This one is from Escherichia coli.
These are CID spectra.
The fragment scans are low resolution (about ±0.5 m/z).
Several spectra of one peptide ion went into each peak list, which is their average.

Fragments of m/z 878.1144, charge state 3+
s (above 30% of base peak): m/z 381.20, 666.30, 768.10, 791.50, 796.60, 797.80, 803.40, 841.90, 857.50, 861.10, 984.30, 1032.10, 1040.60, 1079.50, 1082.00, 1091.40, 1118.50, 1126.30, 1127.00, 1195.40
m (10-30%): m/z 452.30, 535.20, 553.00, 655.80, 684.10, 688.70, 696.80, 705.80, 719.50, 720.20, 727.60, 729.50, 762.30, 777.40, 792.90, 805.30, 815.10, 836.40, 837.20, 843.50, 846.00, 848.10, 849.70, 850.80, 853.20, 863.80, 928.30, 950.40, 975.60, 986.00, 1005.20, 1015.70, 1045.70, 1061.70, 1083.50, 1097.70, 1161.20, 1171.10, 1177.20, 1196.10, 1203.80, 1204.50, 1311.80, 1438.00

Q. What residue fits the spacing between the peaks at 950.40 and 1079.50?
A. The gap is 129.10, which matches glutamate (E), residue mass 129.04.

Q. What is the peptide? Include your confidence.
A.
  LLPGAEHFSGTLSGSVENGLLTASM(ox)K [99%]

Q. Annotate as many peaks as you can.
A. 381.20: b4+ or y3+, 452.30: b5+ or y4+, 535.20: y5-H2O+, 655.80: b13++, 666.30: y6+, 705.80: y14++, 762.30: y15++ or y7-NH3+, 777.40: b16++, 836.40: y8+, 841.90: b17++, 950.40: y9+, 984.30: b20++, 1040.60: b21++, 1079.50: y10+, 1082.00: b22-H2O++ or y21-H2O++, 1091.40: y21++ or b22++, 1126.30: y22++ or b23++, 1161.20: b24-H2O++, 1203.80: y24++